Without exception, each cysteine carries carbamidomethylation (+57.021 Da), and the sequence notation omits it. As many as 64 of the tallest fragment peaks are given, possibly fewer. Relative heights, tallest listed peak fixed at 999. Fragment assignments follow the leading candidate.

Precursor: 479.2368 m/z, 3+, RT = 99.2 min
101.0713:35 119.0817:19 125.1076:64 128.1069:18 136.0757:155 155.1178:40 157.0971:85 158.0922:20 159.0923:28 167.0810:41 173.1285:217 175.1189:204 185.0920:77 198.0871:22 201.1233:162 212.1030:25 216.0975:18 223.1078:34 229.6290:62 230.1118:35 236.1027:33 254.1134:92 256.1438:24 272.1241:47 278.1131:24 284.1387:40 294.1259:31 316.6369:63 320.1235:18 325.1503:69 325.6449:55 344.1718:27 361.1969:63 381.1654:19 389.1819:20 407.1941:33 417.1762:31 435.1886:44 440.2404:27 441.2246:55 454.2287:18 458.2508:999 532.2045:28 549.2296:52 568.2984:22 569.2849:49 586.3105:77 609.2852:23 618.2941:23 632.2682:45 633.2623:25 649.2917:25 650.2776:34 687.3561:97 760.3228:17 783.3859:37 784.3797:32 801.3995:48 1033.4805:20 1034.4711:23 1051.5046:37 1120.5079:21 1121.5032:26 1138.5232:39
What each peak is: y1 +R (175.1189), y2 +W (361.1969), y3 +P (458.2508), y3^2+ (229.6290), y4 +Q (586.3105), y5 +T (687.3561), y6 +N (801.3995), y8 +SY (1051.5046), y9 +S (1138.5232), y10^2+ +P (618.2941), b2 +LS (201.1233), y1-17 (158.0922), y2-17 (344.1718), y3-18 (440.2404), y3-17 (441.2246), y4-18 (568.2984), y4-17 (569.2849), y6-18 (783.3859), y6-17 (784.3797), y8-18 (1033.4805), y8-17 (1034.4711), y9-18 (1120.5079), y9-17 (1121.5032), y10-18^2+ (609.2852), b5-18 (454.2287), a2 (173.1285), int. SP-28 (157.0971), int. SP-18 (167.0810), int. SP (185.0920), int. NT-18 (198.0871), int. TQ-18 (212.1030), int. NT (216.0975), int. TQ (230.1118), int. SPS-18 (254.1134), int. PW-28 (256.1438), int. SPS (272.1241), int. YN (278.1131), int. PW (284.1387), int. PSSY (435.1886), int. PSSYN (549.2296), int. PSSYNT (650.2776), imm. Q (101.0713), imm. Y (136.0757), imm. W (159.0923)
Candidates:
#1 LSPSSYNTQPWR | 99%
Modified residues: none
Chemical formula: C64H94N18O20
Mass error: -0.4 ppm
Backbone bonds with an ion: 9 of 11

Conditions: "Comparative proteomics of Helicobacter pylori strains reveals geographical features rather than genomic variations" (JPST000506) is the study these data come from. The sample: organism: Helicobacter pylori. The sample was digested using trypsin.